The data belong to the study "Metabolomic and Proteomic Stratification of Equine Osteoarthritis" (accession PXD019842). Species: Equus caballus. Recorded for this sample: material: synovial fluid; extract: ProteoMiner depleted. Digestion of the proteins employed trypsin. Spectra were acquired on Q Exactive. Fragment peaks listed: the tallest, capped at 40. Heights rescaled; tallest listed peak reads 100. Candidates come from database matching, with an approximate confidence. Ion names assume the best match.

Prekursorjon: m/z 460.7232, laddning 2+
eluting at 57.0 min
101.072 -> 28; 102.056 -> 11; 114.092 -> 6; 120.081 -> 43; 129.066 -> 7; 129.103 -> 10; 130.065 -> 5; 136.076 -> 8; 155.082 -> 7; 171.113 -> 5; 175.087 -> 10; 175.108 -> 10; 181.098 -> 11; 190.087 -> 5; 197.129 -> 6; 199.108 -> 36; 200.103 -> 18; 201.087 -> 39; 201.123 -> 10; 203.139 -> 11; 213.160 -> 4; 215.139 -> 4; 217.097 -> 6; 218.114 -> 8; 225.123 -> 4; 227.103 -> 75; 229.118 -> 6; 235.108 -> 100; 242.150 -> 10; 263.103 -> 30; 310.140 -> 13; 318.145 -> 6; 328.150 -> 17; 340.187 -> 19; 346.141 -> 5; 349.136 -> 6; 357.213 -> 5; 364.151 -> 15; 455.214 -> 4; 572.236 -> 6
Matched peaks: 218.114 y2 +QA, 263.103 b2 +DF, 364.151 b3 +T, 200.103 y2-18, 201.087 y2-17, 346.141 b3-18, 572.236 b5-18, 235.108 a2, 310.140 int TPE-18, 328.150 int TPE, 340.187 int PEL, 101.072 immonium Q, 102.056 immonium E, 120.081 immonium F
Candidate: DFTPELQA (0.35)
Neutral mass: 919.432 Da